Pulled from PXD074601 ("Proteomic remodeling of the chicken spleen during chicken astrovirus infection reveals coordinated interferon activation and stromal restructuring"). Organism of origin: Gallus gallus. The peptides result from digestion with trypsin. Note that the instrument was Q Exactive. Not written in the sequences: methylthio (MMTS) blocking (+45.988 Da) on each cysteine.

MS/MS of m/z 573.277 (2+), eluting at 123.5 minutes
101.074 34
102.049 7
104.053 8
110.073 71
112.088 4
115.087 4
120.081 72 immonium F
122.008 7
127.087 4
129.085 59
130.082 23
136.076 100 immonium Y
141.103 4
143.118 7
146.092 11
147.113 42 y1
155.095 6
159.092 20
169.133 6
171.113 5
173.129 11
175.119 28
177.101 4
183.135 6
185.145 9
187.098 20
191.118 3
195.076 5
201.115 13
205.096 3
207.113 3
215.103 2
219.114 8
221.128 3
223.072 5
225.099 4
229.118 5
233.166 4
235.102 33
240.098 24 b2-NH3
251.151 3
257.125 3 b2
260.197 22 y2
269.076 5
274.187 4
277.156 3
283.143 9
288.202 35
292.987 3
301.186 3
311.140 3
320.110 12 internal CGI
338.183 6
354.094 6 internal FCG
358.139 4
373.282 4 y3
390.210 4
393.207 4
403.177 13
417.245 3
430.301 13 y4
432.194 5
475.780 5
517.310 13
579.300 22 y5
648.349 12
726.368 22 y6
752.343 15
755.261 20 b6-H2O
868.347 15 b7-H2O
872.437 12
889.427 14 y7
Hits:
1) QQYFCGILK (prob. 99%)
Molecular formula: C52H80N12O13S2 | Intensity explained: 39% | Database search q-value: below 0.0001 | Protein match: Albumin (ALB, P19121) | Protein positions: 224-232 | Residues whose order the peaks leave open: none